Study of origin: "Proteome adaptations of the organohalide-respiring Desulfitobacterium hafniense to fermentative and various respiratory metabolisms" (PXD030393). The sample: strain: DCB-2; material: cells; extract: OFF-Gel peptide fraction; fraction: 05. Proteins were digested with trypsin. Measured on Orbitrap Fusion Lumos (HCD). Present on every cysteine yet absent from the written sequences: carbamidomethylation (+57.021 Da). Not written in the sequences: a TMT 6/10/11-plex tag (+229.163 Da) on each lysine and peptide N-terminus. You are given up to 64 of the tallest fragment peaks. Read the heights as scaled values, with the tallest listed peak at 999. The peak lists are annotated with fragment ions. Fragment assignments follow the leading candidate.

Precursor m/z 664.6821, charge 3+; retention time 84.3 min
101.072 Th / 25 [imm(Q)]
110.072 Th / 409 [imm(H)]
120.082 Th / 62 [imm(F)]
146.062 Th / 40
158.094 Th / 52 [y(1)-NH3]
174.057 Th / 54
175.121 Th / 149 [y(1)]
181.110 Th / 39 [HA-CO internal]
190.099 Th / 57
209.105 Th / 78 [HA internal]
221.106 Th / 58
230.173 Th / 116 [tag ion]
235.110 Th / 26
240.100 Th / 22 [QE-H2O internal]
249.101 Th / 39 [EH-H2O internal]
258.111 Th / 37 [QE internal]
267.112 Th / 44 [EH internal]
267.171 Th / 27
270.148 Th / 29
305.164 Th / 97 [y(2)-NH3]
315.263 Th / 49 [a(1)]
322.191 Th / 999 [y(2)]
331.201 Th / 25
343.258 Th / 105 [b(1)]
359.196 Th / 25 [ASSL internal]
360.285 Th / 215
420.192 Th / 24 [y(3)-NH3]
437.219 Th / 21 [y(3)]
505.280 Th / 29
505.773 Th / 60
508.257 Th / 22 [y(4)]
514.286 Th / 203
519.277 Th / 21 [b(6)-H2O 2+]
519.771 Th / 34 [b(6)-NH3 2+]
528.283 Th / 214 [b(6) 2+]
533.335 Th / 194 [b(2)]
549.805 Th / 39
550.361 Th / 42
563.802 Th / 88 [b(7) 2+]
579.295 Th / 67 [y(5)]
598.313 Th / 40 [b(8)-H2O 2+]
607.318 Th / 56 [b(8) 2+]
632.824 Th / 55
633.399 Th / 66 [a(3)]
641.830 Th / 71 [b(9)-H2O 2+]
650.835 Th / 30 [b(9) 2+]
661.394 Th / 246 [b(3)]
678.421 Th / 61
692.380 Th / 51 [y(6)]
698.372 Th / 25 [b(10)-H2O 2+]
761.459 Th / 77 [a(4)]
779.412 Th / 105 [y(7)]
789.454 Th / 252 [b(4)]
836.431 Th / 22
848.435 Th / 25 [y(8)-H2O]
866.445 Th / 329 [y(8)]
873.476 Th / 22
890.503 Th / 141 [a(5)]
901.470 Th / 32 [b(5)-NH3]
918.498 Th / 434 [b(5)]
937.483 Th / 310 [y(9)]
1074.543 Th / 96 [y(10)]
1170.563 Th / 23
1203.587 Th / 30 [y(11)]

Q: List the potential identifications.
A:
- LW[+3.9949]QQEHASSLAADFR (90%)

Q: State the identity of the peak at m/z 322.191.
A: m/z 322.191 is y(2): the last 2 residues (FR), charge 1+.